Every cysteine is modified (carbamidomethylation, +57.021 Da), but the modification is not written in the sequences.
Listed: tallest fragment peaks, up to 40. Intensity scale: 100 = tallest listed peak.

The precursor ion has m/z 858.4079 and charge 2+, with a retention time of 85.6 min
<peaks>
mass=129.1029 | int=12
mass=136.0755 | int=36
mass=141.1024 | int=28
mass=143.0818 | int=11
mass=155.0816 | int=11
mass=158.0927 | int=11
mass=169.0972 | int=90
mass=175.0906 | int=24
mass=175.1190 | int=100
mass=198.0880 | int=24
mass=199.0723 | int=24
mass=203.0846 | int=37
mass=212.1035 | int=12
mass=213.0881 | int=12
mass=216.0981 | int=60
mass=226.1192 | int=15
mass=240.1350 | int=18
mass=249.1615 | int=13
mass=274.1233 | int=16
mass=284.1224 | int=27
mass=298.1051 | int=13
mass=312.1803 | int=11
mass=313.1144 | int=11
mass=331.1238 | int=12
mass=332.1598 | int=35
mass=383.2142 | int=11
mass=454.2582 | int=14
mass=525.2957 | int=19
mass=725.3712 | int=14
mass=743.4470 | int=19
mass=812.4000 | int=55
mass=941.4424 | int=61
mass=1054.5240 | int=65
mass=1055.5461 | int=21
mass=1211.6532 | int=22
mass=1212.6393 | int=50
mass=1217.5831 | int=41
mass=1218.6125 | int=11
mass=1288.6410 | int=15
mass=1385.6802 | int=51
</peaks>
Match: NTDPAYLESAEAAAHR - 99%
Mods: none; Error: +5.9 ppm; Share of listed intensity explained: 74%; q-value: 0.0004; Neutral mass: 1714.801 Da; Order not fixed by the main ion series: N1-T2, A10-E11
Identified fragments:
136.0755 Y immonium
141.1024 int(PA-CO)
143.0818 int(AA)
158.0927 y1-NH3
169.0972 int(PA)
175.1190 y1
198.0880 b2-H2O
199.0723 b2-NH3
213.0881 int(DP)
216.0981 b2
284.1224 int(DPA)
312.1803 y2
313.1144 b3-H2O
331.1238 b3
332.1598 int(PAY)
383.2142 y3
454.2582 y4
525.2957 y5
725.3712 y7
812.4000 y8
941.4424 y9
1054.5240 y10
1217.5831 y11
1288.6410 y12
1385.6802 y13

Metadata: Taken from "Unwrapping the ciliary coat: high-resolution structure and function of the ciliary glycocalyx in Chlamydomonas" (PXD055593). organism=Chlamydomonas reinhardtii. Recorded for this sample: strain: M32; genotype: wild type; material: isolated cilia. Peptides were generated by digestion with trypsin. Instrument = Q Exactive HF; fragmentation = HCD.